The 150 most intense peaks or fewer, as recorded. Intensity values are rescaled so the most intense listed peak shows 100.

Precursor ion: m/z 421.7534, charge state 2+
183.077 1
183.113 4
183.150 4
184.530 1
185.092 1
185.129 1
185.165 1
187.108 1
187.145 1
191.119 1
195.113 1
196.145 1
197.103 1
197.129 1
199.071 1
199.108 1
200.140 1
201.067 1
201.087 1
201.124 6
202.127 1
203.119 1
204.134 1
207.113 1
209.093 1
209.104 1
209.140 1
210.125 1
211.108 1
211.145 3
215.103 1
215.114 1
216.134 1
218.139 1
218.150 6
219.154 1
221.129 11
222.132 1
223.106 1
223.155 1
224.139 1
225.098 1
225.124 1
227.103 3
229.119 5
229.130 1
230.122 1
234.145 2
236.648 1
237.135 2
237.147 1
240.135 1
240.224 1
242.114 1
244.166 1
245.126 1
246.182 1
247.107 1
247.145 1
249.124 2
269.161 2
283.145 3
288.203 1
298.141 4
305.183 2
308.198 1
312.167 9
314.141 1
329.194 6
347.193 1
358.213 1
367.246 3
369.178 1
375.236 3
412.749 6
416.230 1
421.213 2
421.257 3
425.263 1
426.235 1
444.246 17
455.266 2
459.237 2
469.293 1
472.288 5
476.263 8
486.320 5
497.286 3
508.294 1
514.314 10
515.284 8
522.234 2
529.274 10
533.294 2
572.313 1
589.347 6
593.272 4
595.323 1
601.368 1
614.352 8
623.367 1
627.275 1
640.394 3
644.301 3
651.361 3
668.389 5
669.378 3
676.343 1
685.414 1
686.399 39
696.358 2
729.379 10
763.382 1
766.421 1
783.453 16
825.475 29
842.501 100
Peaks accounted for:
| m/z | ion |
|---|---|
| 329.19 | y3 |
| 476.26 | y4 |
| 589.35 | y5 |
| 686.40 | y6 |
| 367.25 | b3 |
| 514.31 | b4 |
| 668.39 | b6 |
| 215.11 | y2-17 |
| 312.17 | y3-17 |
| 459.24 | y4-17 |
| 669.38 | y6-17 |
| 237.14 | b2-17 |
| 497.29 | b4-17 |
| 651.36 | b6-17 |
| 486.32 | a4 |
| 640.39 | a6 |
| 412.75 | p-18^2+ |
| 842.50 | p |
| 358.21 | int(PIF) |
| 455.27 | int(PIFP) |
Best hit: RPIFPGR - 98%
Molecular formula: C39H63N13O8 | Precursor error: -0.0 ppm | Matched intensity: 49% | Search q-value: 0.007 | Organism: Saccharomyces cerevisiae | Order not fixed by the main ion series: P5-G6

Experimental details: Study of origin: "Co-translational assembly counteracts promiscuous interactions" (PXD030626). The sample derives from Saccharomyces cerevisiae. Conditions of this sample: material: affinity pull-down eluate. The protease used was trypsin. For these measurements the instrument was Orbitrap Fusion Lumos. These are deconvoluted peaks, so an ion of higher charge, the precursor included, can appear at its 1+ m/z.